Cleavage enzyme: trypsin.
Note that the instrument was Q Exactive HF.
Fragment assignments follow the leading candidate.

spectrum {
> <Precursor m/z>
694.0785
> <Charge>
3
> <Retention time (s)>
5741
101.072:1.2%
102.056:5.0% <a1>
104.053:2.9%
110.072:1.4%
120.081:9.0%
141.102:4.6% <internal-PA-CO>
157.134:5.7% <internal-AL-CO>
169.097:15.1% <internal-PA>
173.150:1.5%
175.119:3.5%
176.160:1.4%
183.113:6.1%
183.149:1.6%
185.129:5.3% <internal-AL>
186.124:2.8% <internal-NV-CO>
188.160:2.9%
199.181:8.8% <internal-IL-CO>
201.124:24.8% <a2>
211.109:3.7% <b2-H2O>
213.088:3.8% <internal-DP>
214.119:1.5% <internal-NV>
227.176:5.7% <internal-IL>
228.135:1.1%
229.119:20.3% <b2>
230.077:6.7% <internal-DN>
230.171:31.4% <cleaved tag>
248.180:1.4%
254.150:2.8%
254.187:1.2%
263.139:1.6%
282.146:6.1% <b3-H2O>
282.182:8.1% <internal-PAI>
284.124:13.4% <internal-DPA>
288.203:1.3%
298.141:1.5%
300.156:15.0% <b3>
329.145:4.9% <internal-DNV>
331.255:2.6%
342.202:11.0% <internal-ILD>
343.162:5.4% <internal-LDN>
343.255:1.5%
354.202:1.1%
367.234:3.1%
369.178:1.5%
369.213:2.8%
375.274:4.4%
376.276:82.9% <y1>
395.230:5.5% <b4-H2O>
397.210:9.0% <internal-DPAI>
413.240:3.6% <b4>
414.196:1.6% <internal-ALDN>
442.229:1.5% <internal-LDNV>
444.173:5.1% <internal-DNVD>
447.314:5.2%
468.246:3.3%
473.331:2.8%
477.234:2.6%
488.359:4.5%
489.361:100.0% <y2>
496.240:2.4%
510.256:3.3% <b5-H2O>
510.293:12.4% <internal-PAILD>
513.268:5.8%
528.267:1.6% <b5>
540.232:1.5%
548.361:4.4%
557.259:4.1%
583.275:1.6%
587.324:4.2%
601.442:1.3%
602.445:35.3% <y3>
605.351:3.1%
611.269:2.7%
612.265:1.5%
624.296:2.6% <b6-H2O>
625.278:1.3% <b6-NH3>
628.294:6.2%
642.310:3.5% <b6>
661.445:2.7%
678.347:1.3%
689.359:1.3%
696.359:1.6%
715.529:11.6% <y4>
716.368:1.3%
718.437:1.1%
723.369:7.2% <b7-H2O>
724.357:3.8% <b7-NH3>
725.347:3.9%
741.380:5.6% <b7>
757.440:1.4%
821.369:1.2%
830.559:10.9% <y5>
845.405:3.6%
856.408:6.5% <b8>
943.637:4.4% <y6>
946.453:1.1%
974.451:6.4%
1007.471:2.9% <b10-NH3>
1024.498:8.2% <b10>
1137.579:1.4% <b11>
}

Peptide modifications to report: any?
Yes. Modification entry: a TMT 6/10/11-plex tag on K17.

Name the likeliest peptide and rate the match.
EVALDNVDPAILDLIIK(tmt) (very strong, 99%)

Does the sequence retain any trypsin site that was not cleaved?
None present.

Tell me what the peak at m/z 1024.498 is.
You are looking at b10 at m/z 1024.498, which corresponds to the first 10 residues (EVALDNVDPA), charge 1+.